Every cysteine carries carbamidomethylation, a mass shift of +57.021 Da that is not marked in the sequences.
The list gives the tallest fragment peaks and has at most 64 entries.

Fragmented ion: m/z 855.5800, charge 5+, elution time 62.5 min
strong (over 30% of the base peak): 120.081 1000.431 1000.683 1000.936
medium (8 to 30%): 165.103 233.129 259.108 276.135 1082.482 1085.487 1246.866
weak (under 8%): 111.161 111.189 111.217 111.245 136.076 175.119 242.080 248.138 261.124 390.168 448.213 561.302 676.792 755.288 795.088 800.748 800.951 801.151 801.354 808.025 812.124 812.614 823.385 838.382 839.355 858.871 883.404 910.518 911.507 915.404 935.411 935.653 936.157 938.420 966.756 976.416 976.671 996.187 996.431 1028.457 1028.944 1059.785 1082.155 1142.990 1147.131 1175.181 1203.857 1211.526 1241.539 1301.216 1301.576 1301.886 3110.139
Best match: FQPYESYDARPCIPEHNPYRPGYGYDYDFDLGTDR
Reliability: 0.90
Other contenders: none
Elemental formula: C193H261N49O61S
Calculated monoisotopic mass: 4272.8548 Da
Precursor mass error: +2.1 ppm
Bond coverage: 12 of 34
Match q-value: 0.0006
Protein: A-kinase anchor protein 8 (Akap8, Q9DBR0)
Precursor neutral mass: 4272.864 Da
Residues the ladder does not order: F1-Q2, S6-Y7, A9-N17, P18-Y27, F29-D30, G32-D34
Fragment annotation: Imm-F = 120.08, Imm-Y = 136.08, y1 = 175.12, a2 = 248.14, b2-NH3 = 259.11, b2 = 276.14, internal PYE = 390.17, y4 = 448.21, y5 = 561.30, internal PYESYD = 755.29, y7 = 823.39, b7 = 915.40, y8 = 938.42, y17-NH3^2+ = 1028.46, y27^3+ = 1082.16, y27^3+ isotope = 1082.48, y18^2+ = 1085.49, y30^3+ = 1203.86, y31^3+ = 1246.87, y32^3+ = 1301.22

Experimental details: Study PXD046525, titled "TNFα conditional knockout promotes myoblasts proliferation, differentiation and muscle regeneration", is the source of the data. Sample origin: Mus musculus. Conditions of this sample: material: primary myoblasts; genotype: floxed control (Tnf flox); time: 2 days differentiation; extract: nuclear protein fraction. The peptides come from proteins digested with trypsin. Measured on Orbitrap Exploris 480 (HCD).